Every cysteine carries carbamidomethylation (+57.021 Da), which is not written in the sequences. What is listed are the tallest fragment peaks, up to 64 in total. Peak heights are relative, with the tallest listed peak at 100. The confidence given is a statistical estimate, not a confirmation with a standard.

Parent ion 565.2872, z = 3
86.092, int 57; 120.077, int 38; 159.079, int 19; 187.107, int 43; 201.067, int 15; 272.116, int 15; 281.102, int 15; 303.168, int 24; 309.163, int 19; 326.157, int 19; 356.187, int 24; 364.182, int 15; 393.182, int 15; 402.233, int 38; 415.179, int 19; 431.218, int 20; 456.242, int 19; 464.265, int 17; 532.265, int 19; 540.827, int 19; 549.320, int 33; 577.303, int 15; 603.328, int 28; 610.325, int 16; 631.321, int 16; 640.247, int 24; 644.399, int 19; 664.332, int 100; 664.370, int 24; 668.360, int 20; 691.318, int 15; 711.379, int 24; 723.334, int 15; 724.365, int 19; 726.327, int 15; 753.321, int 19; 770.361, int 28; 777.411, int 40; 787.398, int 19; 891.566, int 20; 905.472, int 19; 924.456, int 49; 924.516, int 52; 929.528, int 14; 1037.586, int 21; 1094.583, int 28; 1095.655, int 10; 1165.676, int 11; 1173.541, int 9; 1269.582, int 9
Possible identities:
1. DVAENAGLFIDFVQR 99%
Chemical formula: C76H116N20O24 | Calculated mass: 1692.8471 Da | Species: Homo sapiens | Measured neutral mass: 1692.840 Da
Assignments:
86.092, int 57 = ?; 120.077, int 38 = immonium F; 159.079, int 19 = ?; 187.107, int 43 = a2; 201.067, int 15 = ?; 272.116, int 15 = ?; 281.102, int 15 = ?; 303.168, int 24 = ?; 309.163, int 19 = ?; 326.157, int 19 = ?; 356.187, int 24 = internal-NAGL; 364.182, int 15 = ?; 393.182, int 15 = ?; 402.233, int 38 = ?; 415.179, int 19 = b4; 431.218, int 20 = ?; 456.242, int 19 = ?; 464.265, int 17 = ?; 532.265, int 19 = ?; 540.827, int 19 = ?; 549.320, int 33 = y4; 577.303, int 15 = ?; 603.328, int 28 = ?; 610.325, int 16 = ?; 631.321, int 16 = y11-H2O++; 640.247, int 24 = b7-NH3; 644.399, int 19 = ?; 664.332, int 100 = y5; 664.370, int 24 = ?; 668.360, int 20 = ?; 691.318, int 15 = ?; 711.379, int 24 = ?; 723.334, int 15 = ?; 724.365, int 19 = ?; 726.327, int 15 = ?; 753.321, int 19 = b8-NH3; 770.361, int 28 = b8; 777.411, int 40 = y6; 787.398, int 19 = ?; 891.566, int 20 = ?; 905.472, int 19 = ?; 924.456, int 49 = ?; 924.516, int 52 = ?; 929.528, int 14 = ?; 1037.586, int 21 = y8; 1094.583, int 28 = y9; 1095.655, int 10 = ?; 1165.676, int 11 = ?; 1173.541, int 9 = ?; 1269.582, int 9 = ?

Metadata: The specimen is from Homo sapiens. One-shot shotgun proteome profiling of a human induced pluripotent stem cell line without prefractionation, using a long monolithic silica C18 capillary column and a long gradient. Measurements were made in triplicate to build a customised protein database. Sample details: strain: 201B7 induced pluripotent stem cell line (passage 32); material: cell lysate tryptic digest. Enzyme used for proteolysis: trypsin. MS instrument: TripleTOF 5600.